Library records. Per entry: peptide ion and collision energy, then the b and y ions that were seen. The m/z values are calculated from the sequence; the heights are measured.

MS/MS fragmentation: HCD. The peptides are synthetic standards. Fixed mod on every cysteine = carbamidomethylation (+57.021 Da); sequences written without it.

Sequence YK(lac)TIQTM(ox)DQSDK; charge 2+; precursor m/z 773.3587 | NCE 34
MZ 147.113; rel_int 26; annotation y1
MZ 262.140; rel_int 9; annotation y2
MZ 349.172; rel_int 22; annotation y3
MZ 364.187; rel_int 100; annotation b2
MZ 465.234; rel_int 51; annotation b3
MZ 477.230; rel_int 17; annotation y4
MZ 592.257; rel_int 23; annotation y5
MZ 739.293; rel_int 16; annotation y6
MZ 840.340; rel_int 45; annotation y7
MZ 968.399; rel_int 34; annotation y8
MZ 1081.483; rel_int 32; annotation y9
MZ 1182.531; rel_int 74; annotation y10

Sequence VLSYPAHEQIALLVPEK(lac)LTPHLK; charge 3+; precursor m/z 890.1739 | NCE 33
MZ 147.113; rel_int 14; annotation y1
MZ 213.160; rel_int 11; annotation b2
MZ 260.197; rel_int 7; annotation y2
MZ 397.256; rel_int 8; annotation y3
MZ 494.309; rel_int 35; annotation y4
MZ 567.830; rel_int 37; annotation y9++
MZ 569.798; rel_int 14; annotation b10++
MZ 605.317; rel_int 14; annotation b11++
MZ 661.859; rel_int 6; annotation b12++
MZ 880.983; rel_int 8; annotation b16++
MZ 908.556; rel_int 11; annotation y7
MZ 1025.505; rel_int 13; annotation b9
MZ 1134.652; rel_int 100; annotation y9
MZ 1136.633; rel_int 7; annotation b20++
MZ 1138.589; rel_int 9; annotation b10
MZ 1209.626; rel_int 35; annotation b11
MZ 1233.720; rel_int 14; annotation y10
MZ 1322.710; rel_int 25; annotation b12
MZ 1435.794; rel_int 12; annotation b13
MZ 1534.863; rel_int 9; annotation b14

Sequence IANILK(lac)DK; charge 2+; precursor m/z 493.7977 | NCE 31
MZ 147.113; rel_int 33; annotation y1
MZ 185.128; rel_int 67; annotation b2
MZ 262.140; rel_int 13; annotation y2
MZ 299.171; rel_int 23; annotation b3
MZ 344.716; rel_int 3; annotation y5++
MZ 412.255; rel_int 5; annotation b4
MZ 462.256; rel_int 51; annotation y3
MZ 575.340; rel_int 40; annotation y4
MZ 688.424; rel_int 11; annotation y5
MZ 802.467; rel_int 100; annotation y6
MZ 840.483; rel_int 1; annotation b7
MZ 873.504; rel_int 44; annotation y7